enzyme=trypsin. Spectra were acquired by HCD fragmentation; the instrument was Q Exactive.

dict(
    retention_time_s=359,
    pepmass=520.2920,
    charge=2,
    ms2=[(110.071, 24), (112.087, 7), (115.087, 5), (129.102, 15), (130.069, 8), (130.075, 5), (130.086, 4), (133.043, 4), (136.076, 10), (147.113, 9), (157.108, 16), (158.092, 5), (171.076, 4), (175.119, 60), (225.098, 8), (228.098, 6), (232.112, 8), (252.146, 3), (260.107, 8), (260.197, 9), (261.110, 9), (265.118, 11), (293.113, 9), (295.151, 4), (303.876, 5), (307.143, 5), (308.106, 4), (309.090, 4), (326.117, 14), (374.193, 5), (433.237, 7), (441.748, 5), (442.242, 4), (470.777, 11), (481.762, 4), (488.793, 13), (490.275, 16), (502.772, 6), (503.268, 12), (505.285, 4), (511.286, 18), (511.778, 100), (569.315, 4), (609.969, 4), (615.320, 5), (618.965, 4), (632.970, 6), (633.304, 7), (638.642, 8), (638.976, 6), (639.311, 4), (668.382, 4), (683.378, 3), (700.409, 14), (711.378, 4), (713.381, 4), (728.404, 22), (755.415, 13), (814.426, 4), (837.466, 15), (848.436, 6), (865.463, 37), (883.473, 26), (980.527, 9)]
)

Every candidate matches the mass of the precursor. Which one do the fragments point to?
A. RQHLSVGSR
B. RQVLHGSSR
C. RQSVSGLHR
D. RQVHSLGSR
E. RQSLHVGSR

C

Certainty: secure, 99%
Assigned peaks: 175.119 = y1 | 569.315 = y5 | 668.382 = y6 | 755.415 = y7 | 883.473 = y8 | 442.242 = y8²⁺ | 615.320 = b6 | 728.404 = b7 | 865.463 = b8 | 433.237 = b8²⁺ | 157.108 = y1-H2O | 158.092 = y1-NH3 | 295.151 = y2-NH3 | 711.378 = b7-NH3 | 848.436 = b8-NH3 | 700.409 = a7 | 837.466 = a8 | 511.286 = precursor-H2O²⁺ | 511.778 = precursor-NH3²⁺ | 110.071 = immonium H | 112.087 = immonium R-NH3